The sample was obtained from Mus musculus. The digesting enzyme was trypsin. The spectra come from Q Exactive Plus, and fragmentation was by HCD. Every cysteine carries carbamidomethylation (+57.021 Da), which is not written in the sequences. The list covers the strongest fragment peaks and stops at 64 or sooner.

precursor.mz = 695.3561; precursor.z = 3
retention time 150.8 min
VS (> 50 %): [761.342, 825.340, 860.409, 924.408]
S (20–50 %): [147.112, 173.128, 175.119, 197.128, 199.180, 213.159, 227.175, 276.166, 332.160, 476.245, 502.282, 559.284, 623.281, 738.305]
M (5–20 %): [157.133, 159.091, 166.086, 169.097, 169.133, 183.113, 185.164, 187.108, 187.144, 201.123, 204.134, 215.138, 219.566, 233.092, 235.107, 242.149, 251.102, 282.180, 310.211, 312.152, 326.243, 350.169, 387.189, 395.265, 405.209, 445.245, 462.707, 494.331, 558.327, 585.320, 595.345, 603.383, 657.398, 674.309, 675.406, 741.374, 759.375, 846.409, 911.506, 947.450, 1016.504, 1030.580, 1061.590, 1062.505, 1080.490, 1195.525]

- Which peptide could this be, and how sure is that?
  1. YSVLLVLTDGVVSDM[Oxidation]AETR (prob. 0.99)

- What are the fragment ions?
  175.12 y1 | 276.17 y2 | 405.21 y3 | 476.25 y4 | 623.28 y5 | 738.31 y6 | 825.34 y7 | 924.41 y8 | 462.71 y8^2+ | 1080.49 y10 | 1195.53 y11 | 251.10 b2 | 350.17 b3 | 675.41 b6 | 1061.59 b10 | 559.28 y5-CH4SO | 674.31 y6-CH4SO | 761.34 y7-CH4SO | 860.41 y8-CH4SO | 1016.50 y10-CH4SO | 233.09 b2-H2O | 332.16 b3-H2O | 445.25 b4-H2O | 558.33 b5-H2O | 657.40 b6-H2O | 326.24 internal-VLL | 387.19 internal-LTDG